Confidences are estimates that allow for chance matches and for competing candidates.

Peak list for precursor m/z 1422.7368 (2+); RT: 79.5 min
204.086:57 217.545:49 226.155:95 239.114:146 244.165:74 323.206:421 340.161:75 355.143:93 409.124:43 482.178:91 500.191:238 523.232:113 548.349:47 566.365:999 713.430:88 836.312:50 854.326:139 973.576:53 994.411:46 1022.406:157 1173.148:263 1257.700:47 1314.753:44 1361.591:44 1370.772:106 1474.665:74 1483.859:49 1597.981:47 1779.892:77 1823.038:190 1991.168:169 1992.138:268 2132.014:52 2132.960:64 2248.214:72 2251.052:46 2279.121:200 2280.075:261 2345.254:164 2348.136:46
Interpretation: THTC(cam)PPC(cam)PAPELLGGPSVFLFPPKPK (highly likely, 90%)
Monoisotopic mass: 2843.4503 Da
Bonds covered: 12 of 25
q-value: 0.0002
Assigned peaks: [(566.365, "y5"), (323.206, "internal PPK"), (1173.148, "y22^2"), (500.191, "b4"), (2279.121, "b21"), (1823.038, "y17"), (1991.168, "y19"), (2345.254, "y22"), (1022.406, "b9"), (239.114, "b2"), (854.326, "b7"), (523.232, "internal PPC(cam)PA"), (1370.772, "y13"), (226.155, "y2-H2O"), (355.143, "internal C(cam)PP"), (482.178, "b4-H2O"), (713.430, "y6"), (340.161, "b3"), (1474.665, "b13"), (244.165, "y2"), (2248.214, "y21"), (973.576, "y8"), (2132.014, "b20"), (836.312, "b7-H2O"), (1483.859, "y14"), (1361.591, "b12")]

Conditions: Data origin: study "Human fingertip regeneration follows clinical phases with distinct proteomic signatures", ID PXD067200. The sample was sourced from Homo sapiens. Sample conditions: material: wound fluid; clinical group: fingertip amputation wound; treatment: silicone finger cap. Enzyme used for proteolysis: trypsin. These spectra were measured on Q Exactive HF.